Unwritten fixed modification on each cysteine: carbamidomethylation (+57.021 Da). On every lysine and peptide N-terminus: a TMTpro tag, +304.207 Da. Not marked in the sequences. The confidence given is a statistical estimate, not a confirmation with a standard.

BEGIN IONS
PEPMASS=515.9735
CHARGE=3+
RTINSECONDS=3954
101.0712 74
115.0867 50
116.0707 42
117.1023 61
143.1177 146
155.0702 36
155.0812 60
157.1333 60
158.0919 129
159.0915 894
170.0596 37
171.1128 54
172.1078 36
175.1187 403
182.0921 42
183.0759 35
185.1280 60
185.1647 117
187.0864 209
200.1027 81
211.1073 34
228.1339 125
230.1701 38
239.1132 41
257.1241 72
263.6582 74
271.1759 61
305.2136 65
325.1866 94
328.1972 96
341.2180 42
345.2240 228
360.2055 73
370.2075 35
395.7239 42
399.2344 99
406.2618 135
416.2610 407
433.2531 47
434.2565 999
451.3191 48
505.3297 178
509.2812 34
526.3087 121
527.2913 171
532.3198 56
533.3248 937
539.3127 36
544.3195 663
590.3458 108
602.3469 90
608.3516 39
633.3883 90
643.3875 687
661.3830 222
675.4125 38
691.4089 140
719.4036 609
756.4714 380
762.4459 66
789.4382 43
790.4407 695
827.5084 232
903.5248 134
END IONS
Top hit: EVWALVQAGIR
Match confidence: 99%
Modifications: only the fixed ones
Molecular formula: C65[13C]7H117N17[15N]2O18
Theoretical neutral mass: 1544.9000 Da
Error: -0.8 ppm
Matched intensity: 82%
Bond coverage: 9 of 10
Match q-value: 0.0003
From protein: Fatty acid synthase (FASN, P49327)
Residues: 1809-1819
Protein's organism: Homo sapiens
Measured neutral mass: 1544.899 Da
Residues whose order the peaks leave open: G9-I10
Peak identities: 101.0712 (imm Q), 143.1177 (int. GI-CO), 157.1333 (int. AL-CO), 158.0919 (y1-NH3), 159.0915 (imm W), 171.1128 (int. GI), 172.1078 (int. QA-CO), 175.1187 (y1), 185.1280 (int. AL), 200.1027 (int. QA), 228.1339 (int. VQ), 257.1241 (int. QAG), 271.1759 (y2-NH3), 305.2136 (cleaved tag), 328.1972 (y3-NH3), 341.2180 (int. LVQ), 345.2240 (y3), 370.2075 (int. QAGI), 399.2344 (y4-NH3), 406.2618 (a1), 416.2610 (y4), 434.2565 (b1), 505.3297 (a2), 527.2913 (y5-NH3), 533.3248 (b2), 544.3195 (y5), 643.3875 (y6), 691.4089 (a3), 719.4036 (b3), 756.4714 (y7), 762.4459 (a4), 790.4407 (b4), 827.5084 (y8), 903.5248 (b5)

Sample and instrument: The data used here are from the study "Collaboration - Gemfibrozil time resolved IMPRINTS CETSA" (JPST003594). Source organism: Homo sapiens. Conditions of this sample: strain: PC3; fraction: 18. Proteolysis: trypsin. Acquired on Q Exactive with HCD.